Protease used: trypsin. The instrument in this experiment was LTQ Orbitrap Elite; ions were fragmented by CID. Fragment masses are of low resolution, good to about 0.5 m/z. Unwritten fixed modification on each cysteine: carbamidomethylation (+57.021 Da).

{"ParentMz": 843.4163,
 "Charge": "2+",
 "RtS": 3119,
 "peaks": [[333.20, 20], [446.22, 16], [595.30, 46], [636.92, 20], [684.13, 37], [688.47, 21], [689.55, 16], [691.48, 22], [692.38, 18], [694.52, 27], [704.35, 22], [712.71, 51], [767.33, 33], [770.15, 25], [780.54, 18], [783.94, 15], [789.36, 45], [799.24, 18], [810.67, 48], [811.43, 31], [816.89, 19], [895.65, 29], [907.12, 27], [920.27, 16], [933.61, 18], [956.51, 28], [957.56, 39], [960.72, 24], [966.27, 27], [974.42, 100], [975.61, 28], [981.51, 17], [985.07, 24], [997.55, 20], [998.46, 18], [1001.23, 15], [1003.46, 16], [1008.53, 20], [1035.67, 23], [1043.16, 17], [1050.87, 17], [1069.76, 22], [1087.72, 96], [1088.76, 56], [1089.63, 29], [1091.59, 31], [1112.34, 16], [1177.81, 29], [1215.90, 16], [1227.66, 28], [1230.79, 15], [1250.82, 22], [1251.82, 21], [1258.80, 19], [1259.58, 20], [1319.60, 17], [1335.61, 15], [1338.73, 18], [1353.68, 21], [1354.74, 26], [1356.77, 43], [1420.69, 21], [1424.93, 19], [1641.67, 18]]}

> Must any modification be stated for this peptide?
None to report.

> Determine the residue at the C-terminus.
Arginine [R].

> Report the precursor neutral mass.
With 1.00728 as the proton mass, (m/z − 1.00728) × 2 = 1684.818 Da.

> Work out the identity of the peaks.
y3 +TGR at 333.20, y4 +I at 446.22, y6 +NQ at 688.47, y7 +T at 789.36, y9 +QG at 974.42, y10 +L at 1087.72, y11 +Y at 1250.82, y13 +SS at 1424.93, y14 2+ +N at 770.15, b10 at 1112.34, b12 +QI at 1353.68, y9-H2O at 956.51, b6-H2O at 694.52, b9-NH3 at 981.51, b12-H2O at 1335.61, y13 2+ or b6 at 712.71, y9 isotope at 975.61, y10 isotope at 1088.76, y11 isotope at 1251.82

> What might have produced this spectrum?
FNSSYLQGTNQITGR 99%